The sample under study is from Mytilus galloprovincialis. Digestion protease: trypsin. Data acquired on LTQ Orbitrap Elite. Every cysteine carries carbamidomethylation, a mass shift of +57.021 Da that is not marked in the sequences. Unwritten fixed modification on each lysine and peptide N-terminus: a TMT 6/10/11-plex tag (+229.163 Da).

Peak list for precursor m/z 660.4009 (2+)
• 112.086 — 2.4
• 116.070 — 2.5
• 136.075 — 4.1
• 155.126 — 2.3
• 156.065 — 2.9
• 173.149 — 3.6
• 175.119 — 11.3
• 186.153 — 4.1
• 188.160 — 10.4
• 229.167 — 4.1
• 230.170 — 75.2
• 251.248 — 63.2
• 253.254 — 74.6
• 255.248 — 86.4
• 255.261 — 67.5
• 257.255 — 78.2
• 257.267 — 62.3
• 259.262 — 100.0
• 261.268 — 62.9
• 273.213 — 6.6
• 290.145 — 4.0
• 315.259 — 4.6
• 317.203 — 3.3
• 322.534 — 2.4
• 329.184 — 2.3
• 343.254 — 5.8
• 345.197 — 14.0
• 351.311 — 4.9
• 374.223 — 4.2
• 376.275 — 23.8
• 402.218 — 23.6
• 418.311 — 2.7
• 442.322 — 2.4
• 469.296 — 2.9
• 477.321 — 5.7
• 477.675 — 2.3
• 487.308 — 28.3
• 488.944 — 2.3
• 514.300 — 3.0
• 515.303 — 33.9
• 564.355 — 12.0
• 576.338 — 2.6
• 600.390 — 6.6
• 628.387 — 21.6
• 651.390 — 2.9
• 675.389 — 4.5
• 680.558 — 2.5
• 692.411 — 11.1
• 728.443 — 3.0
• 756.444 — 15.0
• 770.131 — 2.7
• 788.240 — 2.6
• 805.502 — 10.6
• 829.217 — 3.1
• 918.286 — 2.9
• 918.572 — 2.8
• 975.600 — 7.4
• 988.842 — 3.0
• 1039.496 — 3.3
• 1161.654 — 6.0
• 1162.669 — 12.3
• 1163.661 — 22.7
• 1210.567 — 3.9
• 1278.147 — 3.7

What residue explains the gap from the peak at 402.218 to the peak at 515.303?
The spacing comes out at 113.085. That corresponds to leucine or isoleucine (L/I), residue mass 113.084.

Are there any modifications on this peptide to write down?
No reportable modification.

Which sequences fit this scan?
DGLIQSTK [0.99]

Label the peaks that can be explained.
230.17: whole tag; 317.20: a1; 329.18: int IQS; 345.20: b1; 374.22: a2; 376.28: y1; 402.22: b2; 477.32: y2; 487.31: a3; 515.30: b3; 564.36: y3; 600.39: a4; 628.39: b4; 651.39: precursor-H2O^2; 675.39: y4-NH3; 692.41: y4; 756.44: b5; 805.50: y5; 975.60: y7

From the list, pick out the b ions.
b1, b2, b3, b4 and b5.

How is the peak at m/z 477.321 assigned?
m/z 477.321 is due to y2, that is, the last 2 residues (TK), charge 1+.

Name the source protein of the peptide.
Uncharacterized protein (MGAL_10B015329, A0A8B6FEK6), residues 104 to 111.